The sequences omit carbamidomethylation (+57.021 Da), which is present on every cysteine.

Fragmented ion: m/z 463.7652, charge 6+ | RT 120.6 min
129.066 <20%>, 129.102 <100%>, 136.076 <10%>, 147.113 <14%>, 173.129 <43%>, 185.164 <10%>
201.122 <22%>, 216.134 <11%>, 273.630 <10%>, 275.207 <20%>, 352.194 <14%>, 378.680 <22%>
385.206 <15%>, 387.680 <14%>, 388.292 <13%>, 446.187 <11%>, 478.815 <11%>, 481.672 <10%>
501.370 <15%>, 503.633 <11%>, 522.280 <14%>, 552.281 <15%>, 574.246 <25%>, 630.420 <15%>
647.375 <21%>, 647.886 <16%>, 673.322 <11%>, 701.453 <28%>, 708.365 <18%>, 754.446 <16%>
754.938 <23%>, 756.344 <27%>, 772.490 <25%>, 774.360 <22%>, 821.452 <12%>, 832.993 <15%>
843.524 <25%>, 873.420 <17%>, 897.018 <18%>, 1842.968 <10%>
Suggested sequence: SKDDQVTVIGAGVTLHEALAAAELLKK (prob. 0.99)
Theoretical neutral mass: 2776.5335 Da | Precursor error: +5.1 ppm | Intensity explained: 77% | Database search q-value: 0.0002 | Organism: Homo sapiens | Order taken from the database: S1-K2, I9-G10, A11-V13, T14-L15, H16-A18
Peak identities: 129.07 [internal GA] | 129.10 [y_1-H2O] | 147.11 [y_1] | 173.13 [internal VT-CO] | 201.12 [internal VT] | 216.13 [b_2] | 275.21 [y_2] | 352.19 [internal TLH] | 378.68 [b_7-H2O(2+)] | 385.21 [internal EALA] | 387.68 [b_7(2+)] | 388.29 [y_3] | 446.19 [b_4] | 478.82 [y_9(2+)] | 501.37 [y_4] | 522.28 [b_10(2+)] | 574.25 [b_5] | 630.42 [y_5] | 647.38 [y_12(2+)] | 673.32 [b_6] | 701.45 [y_6] | 754.45 [y_14(2+)] | 756.34 [b_7-H2O] | 772.49 [y_7] | 774.36 [b_7] | 843.52 [y_8] | 873.42 [b_8]

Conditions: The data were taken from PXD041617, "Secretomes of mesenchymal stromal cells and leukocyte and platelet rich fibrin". Species of origin: Homo sapiens. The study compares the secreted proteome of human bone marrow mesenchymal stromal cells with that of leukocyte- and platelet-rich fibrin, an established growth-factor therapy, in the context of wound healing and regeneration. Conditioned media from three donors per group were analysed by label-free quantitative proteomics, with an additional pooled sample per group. Recorded for this sample: material: L-PRF conditioned medium; extract: conditioned medium, 3 kDa ultrafiltration. The proteins were cleaved with trypsin. Instrument: LTQ Orbitrap Elite (fragmentation by HCD).